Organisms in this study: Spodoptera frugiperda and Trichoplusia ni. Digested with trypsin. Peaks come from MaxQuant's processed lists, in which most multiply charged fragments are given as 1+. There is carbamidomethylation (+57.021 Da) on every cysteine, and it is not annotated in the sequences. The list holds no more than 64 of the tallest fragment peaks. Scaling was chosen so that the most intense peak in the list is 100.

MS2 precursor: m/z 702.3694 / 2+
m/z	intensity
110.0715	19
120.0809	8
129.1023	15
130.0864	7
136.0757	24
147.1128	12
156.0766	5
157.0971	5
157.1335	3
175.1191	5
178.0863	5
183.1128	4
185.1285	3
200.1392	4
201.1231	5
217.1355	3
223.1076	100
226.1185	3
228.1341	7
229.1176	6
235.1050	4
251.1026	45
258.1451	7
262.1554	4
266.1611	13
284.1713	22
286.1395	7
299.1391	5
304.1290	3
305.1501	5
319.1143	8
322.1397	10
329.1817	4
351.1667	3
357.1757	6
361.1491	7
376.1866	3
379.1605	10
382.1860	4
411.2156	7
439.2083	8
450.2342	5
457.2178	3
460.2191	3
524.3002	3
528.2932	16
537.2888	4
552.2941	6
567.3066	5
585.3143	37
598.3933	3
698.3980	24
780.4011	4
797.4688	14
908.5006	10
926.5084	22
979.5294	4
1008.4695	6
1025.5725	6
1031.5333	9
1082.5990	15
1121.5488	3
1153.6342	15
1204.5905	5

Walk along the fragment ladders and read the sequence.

The 2+ precursor at m/z 702.3694 corresponds to a neutral mass of 1402.724 Da.

y ions: C-terminus first, starting mass water plus a proton (19.018):
y1 147.1128: +128.0950 = K
y2 284.1713: +137.0585 = H
y4 528.2932: +244.1219 = a gap that could be F + P, or L/I + M
y5 585.3143: +57.0211 = G
y6 698.3980: +113.0837 = L/I
y7 797.4688: +99.0708 = V
y8 926.5084: +129.0396 = E
y9 1025.5725: +99.0641 = V
y10 1082.5990: +57.0265 = G
y11 1153.6342: +71.0352 = A
The gap from the last y ion to the whole peptide (MH+) is 250.10, which corresponds to a gap that could be S + Y

b series, read from the N-terminus, starting from a proton (1.007):
b2 251.1026: +250.0953 = a gap that could be S + Y
b3 322.1397: +71.0371 = A
b4 379.1605: +57.0208 = G

These steps get as far as [250.0953]AGVEVLG[244.1219]HK, leaving the gaps open. I and L are not distinguished.

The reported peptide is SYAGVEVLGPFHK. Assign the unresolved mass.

250.0953 Da is SY, whose residues add up to 250.095.
244.1219 Da is PF, whose residues add up to 244.121.
Calculated mass 1402.725 Da; observed 1402.724 Da.

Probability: 99%
Identified fragments:
110.0715  immonium H
120.0809  immonium F
129.1023  y1-H2O
130.0864  y1-NH3
136.0757  immonium Y
147.1128  y1
157.0971  int(GV)
201.1231  int(VE-CO)
223.1076  a2
228.1341  int(AGV)
229.1176  int(VE)
251.1026  b2
266.1611  y2-H2O
284.1713  y2
286.1395  int(GVE)
304.1290  b3-H2O
322.1397  b3
351.1667  a4
357.1757  int(AGVE)
361.1491  b4-H2O
379.1605  b4
382.1860  int(PFH)
439.2083  int(GPFH)
460.2191  b5-H2O
528.2932  y4
585.3143  y5
698.3980  y6
797.4688  y7
908.5006  y8-H2O
926.5084  y8
1025.5725  y9
1082.5990  y10
1153.6342  y11